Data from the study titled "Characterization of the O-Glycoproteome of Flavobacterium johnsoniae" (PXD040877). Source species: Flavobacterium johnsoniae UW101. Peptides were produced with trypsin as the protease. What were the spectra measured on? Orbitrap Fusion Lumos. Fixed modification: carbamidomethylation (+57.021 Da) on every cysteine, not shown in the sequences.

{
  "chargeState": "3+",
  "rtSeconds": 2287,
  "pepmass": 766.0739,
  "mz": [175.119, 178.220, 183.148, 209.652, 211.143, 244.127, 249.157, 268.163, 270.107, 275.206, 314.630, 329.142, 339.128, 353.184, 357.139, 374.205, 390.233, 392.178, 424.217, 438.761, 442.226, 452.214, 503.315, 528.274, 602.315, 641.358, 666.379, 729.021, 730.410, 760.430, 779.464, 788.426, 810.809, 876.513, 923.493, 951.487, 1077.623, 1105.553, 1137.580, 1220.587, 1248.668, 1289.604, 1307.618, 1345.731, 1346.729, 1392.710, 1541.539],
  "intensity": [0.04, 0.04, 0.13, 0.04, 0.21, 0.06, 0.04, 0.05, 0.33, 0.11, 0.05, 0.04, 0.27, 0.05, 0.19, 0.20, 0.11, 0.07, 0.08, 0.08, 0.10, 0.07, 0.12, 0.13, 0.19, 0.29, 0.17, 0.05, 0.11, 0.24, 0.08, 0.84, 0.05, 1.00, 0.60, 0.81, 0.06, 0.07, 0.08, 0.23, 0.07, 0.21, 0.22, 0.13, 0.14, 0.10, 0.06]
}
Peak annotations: 183.148 (int. IP-CO); 211.143 (int. IP); 244.127 (int. DK); 270.107 (int. PGD); 275.206 (y2); 357.139 (int. PGDS); 374.205 (int. PLY); 390.233 (y3); 392.178 (int. YLD); 438.761 (y7^2+); 503.315 (y4); 528.274 (b4); 602.315 (int. PLYLD); 641.358 (b5); 666.379 (y5); 730.410 (int. PLYLDK); 760.430 (a6); 779.464 (y6); 788.426 (b6); 876.513 (y7); 923.493 (a7); 951.487 (b7); 1105.553 (b9); 1220.587 (b10); 1248.668 (y11); 1289.604 (b11-H2O); 1307.618 (b11); 1345.731 (y12); 1346.729 (y12 iso1)
Candidate: RLEELFYPGDSIPLYLDKK, probability 99%
Modifications: none; Formula: C108H166N24O31; Calculated monoisotopic mass: 2295.2151 Da; Mass error: -6.6 ppm; Intensity explained: 85%; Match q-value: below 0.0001; From protein: UvrABC system protein C (uvrC, A5FM03); Taxon: Flavobacterium johnsoniae; Residues whose order the peaks leave open: R1-E4